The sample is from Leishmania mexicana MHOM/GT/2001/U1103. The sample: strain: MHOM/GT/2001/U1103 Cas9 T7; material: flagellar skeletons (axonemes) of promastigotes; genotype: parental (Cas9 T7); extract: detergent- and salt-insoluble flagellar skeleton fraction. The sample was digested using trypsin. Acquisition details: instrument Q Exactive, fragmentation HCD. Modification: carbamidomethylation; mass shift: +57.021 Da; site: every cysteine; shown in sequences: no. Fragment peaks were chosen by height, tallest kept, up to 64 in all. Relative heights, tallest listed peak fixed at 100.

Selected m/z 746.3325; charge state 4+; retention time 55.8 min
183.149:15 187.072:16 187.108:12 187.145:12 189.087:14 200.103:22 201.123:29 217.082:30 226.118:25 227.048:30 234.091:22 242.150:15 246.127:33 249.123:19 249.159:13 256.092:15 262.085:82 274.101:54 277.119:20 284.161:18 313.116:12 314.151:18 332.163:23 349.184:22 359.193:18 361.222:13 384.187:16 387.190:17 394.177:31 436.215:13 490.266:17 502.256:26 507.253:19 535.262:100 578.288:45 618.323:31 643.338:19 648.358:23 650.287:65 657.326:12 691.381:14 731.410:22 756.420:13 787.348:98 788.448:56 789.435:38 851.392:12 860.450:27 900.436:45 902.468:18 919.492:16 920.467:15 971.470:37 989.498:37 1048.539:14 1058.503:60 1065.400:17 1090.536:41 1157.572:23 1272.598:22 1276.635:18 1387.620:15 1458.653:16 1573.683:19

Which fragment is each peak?
535.262: y4; 787.348: y6; 262.085: b2; 650.287: y5; 1058.503: y9; 274.101: SEG internal; 900.436: y7; 971.470: y8; 394.177: y6^2; 217.082: SE internal; 201.123: LS internal; 1157.572: y10; 1272.598: y11; 234.091: a2; 349.184: y3; 277.119: FE internal; 1573.683: y14; 249.123: FE-CO internal; 387.190: LSEG internal; 187.072: EG internal; 1458.653: y13; 1387.620: y12; 256.092: SEG-H2O internal; 189.087: SE-CO internal; 851.392: y15^2; 187.108: VS internal

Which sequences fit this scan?
* TCLSEGIFEEDKDADDVSALHDWSSR, probability 99%